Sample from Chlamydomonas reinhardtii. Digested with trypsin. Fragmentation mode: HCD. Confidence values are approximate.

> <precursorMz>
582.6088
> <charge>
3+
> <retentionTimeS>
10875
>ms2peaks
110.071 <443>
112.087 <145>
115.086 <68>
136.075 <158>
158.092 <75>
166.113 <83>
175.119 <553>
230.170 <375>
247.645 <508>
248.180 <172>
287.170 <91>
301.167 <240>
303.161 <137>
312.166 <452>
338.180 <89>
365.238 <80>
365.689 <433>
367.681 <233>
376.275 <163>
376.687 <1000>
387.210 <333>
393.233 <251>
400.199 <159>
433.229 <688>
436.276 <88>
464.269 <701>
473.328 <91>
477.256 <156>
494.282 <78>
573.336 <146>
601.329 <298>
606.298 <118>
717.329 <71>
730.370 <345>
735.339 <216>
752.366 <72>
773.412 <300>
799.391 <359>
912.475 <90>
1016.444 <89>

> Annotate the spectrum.
110.071	H immonium
112.087	R-NH3 immonium
136.075	Y immonium
158.092	y1-NH3+
166.113	y2++
175.119	y1+
230.170	intact tag
247.645	y3++
301.167	b3++
303.161	y4-H2O++
312.166	y4++
365.238	a1+
365.689	b4++
367.681	y5-H2O++
376.687	y5++
393.233	b1+
433.229	y6++
436.276	a2+
464.269	b2+
477.256	y3-NH3+
494.282	y3+
573.336	a3+
601.329	b3+
606.298	y4-NH3+
730.370	b4+
735.339	y5-NH3+
752.366	y5+
1016.444	y7+

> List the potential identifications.
(+229.16)-YAHEC(+47.98)IEEYRR, probability 0.90

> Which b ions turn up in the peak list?
b1, b2, b3 and b4.